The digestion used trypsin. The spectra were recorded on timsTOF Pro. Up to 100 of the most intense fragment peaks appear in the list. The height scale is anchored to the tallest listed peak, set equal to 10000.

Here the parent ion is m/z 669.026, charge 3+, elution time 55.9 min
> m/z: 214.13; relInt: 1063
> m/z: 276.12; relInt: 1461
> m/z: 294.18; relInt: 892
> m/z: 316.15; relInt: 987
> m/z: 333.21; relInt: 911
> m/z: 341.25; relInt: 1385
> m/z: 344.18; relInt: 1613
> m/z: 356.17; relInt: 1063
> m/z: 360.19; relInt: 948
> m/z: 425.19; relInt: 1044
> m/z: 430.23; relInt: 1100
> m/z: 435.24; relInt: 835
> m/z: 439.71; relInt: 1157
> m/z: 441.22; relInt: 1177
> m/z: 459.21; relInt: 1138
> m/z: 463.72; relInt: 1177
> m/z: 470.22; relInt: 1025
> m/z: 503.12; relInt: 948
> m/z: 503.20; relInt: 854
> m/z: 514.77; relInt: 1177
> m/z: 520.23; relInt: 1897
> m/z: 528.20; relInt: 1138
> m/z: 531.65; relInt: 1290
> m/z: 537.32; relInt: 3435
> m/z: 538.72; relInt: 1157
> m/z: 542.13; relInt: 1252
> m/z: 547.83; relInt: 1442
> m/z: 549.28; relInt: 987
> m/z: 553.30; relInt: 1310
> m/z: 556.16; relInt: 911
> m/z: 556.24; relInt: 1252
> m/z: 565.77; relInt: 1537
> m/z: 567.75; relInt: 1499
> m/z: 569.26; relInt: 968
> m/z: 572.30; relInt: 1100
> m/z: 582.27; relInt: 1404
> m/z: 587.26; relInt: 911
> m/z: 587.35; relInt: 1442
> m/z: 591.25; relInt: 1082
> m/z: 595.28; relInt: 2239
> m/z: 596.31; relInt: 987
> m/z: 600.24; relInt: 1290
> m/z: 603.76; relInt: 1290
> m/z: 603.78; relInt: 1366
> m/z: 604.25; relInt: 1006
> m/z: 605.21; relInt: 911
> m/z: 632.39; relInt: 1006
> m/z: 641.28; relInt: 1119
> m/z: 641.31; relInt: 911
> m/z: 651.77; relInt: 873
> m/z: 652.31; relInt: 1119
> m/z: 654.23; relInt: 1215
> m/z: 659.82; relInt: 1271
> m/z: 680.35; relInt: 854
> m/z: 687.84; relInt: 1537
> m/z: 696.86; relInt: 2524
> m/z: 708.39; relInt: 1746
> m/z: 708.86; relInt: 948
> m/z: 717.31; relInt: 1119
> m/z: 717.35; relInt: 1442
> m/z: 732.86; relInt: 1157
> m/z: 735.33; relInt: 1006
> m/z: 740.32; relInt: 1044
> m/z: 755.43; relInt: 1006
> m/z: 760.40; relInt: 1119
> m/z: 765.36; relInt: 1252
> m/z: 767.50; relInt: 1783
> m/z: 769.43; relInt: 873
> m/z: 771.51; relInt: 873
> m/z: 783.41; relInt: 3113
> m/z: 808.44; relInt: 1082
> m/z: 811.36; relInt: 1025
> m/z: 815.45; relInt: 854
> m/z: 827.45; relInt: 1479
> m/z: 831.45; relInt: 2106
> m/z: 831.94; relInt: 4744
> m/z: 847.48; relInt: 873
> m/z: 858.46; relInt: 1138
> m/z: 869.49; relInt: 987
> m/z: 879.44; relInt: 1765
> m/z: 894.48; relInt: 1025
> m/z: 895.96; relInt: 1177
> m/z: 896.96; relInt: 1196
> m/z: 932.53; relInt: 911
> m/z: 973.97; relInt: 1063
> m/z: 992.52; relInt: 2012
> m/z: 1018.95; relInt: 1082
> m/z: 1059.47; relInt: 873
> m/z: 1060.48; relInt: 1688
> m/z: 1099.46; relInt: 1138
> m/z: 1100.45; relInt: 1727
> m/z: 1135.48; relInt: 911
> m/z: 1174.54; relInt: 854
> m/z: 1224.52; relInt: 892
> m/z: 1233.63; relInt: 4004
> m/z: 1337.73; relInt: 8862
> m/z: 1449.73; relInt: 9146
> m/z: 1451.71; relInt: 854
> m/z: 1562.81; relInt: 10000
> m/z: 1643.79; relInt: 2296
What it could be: {"TIEVIGGTELHNAVMHGVK": "good"}
PTMs: none | Monoisotopic mass: 2004.0462 Da | Matched intensity: 23% | Backbone bonds with an ion: 8 of 18 | Source protein: Inter-alpha-trypsin inhibitor heavy chain H3 (A0A8C1Z0Q6) | Order not fixed by the main ion series: T1-I2, G7-E9, H11-M15, H16-K19
Peak identities: y15 1562.81 | y14 1449.73 | b15++ 783.41 | y13++ 696.86 | y16++ 831.45 | y9 992.52 | b3 344.18 | y13-H2O++ 687.84 | y10++ 553.30 | y12-NH3++ 659.82 | y17++ 895.96